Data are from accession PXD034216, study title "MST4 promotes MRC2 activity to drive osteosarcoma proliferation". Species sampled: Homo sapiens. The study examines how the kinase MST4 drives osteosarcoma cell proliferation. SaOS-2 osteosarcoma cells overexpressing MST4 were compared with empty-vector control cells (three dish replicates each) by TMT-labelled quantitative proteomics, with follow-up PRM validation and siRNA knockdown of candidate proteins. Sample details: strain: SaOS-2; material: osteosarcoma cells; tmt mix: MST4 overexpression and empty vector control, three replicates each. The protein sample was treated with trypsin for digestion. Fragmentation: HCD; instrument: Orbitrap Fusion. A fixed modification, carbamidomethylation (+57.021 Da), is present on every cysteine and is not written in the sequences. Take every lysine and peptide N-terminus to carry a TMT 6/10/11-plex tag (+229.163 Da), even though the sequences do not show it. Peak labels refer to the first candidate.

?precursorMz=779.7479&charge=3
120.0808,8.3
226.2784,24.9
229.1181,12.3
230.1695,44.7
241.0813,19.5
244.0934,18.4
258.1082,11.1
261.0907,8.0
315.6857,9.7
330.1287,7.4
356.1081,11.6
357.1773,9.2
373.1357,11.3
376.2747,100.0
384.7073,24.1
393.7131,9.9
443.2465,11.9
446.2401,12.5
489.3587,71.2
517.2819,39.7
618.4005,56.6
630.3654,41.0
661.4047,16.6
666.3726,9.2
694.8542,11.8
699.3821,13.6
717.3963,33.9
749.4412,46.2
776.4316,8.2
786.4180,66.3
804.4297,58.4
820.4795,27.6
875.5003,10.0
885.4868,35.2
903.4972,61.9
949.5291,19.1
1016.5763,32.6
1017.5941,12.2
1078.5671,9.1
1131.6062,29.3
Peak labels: y1 +K 376.2747; y2 +I 489.3587; y3 +E 618.4005; y4 +M 749.4412; y5 +A 820.4795; y6 +E 949.5291; y7 +E 1078.5671; b2 +SE 446.2401; b3 +A 517.2819; b4 +L 630.3654; b5 +S 717.3963; b6 +S 804.4297; b7 +V 903.4972; b8 +L 1016.5763; b9 +D 1131.6062; b5-H2O 699.3821; b6-H2O 786.4180; b7-H2O 885.4868; a6 776.4316; a7 875.5003; internal LD 229.1181; internal DQ 244.0934; internal QE 258.1082; internal ME 261.0907; internal EEA 330.1287; internal LDQ 357.1773; internal DQE 373.1357; tag ion 230.1695
Sequences that fit:
* SEALSSVLDQEEAMEIK	99%
Elemental formula: C94[13C]8H171N21[15N]2O36S | Monoisotopic mass: 2336.2187 Da | Share of listed intensity explained: 84% | Cleavages seen: 15 of 16 | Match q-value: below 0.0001 | Measured neutral mass: 2336.222 Da